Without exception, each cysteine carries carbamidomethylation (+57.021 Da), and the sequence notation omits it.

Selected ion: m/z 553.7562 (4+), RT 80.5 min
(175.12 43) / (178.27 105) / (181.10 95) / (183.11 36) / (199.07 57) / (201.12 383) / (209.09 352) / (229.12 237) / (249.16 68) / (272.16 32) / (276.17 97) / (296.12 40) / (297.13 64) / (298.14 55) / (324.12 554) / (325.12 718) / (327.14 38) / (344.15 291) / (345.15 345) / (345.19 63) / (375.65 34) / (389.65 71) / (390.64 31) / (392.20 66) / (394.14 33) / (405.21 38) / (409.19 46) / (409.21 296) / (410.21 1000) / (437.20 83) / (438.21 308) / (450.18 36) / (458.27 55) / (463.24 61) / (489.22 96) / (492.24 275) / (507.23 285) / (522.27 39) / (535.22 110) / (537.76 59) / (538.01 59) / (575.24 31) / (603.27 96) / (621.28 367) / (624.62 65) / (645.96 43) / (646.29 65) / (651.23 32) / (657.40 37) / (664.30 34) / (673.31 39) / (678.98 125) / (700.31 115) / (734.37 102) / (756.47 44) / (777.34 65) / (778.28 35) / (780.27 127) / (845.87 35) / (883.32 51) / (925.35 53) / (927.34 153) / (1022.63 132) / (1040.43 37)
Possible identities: not identified

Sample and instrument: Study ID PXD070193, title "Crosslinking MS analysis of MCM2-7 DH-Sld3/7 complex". The sample originates from Saccharomyces cerevisiae. Crosslinking mass spectrometry was used to check the 3D organisation of the phosphorylated MCM2-7 double hexamer bound to Sld3-Sld7, especially the flexible Sld3/7 regions, in support of cryo-EM models. A single BS3-crosslinked preparation was digested and fractionated by size exclusion chromatography, and each fraction was analysed by LC-MS/MS, with some fractions injected twice. Sample details: run type: fraction series; material: purified MCM2-7 double hexamer-Sld3/Sld7 protein complex; treatment: BS3 crosslinking; dose: 5 mM BS3; extract: tryptic peptides, size exclusion enriched crosslinked peptides; fraction: SEC fraction 10. The sample was digested using trypsin. MS used: Orbitrap Fusion Lumos.